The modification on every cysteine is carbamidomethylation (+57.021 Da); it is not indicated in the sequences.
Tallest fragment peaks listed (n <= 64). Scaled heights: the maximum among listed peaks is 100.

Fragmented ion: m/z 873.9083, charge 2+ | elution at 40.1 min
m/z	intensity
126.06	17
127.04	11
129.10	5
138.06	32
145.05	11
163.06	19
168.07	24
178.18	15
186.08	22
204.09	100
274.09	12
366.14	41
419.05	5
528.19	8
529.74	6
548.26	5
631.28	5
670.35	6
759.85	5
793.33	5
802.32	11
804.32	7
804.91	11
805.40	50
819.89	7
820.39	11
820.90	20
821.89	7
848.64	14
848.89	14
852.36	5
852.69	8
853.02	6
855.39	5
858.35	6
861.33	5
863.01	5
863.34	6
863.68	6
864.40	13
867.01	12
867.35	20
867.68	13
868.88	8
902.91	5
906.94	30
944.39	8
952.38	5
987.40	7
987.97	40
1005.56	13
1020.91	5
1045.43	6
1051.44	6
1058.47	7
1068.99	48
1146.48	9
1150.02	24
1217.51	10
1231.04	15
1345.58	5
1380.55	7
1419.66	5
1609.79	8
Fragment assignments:
759.85 → y13++
1051.44 → b9
129.10 → y1-H2O
Putative peptide: VECKAYGENIGYSEK - uncertain, 60% / something else - uncertain, 40%

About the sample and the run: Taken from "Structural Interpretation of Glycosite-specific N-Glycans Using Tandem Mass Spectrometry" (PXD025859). Recorded for this sample: organism: Mus musculus; material: brain; treatment: untreated; extract: MAX glycopeptide enrichment. The digestion used trypsin. For these measurements the instrument was Orbitrap Fusion Lumos and fragmentation was done by HCD.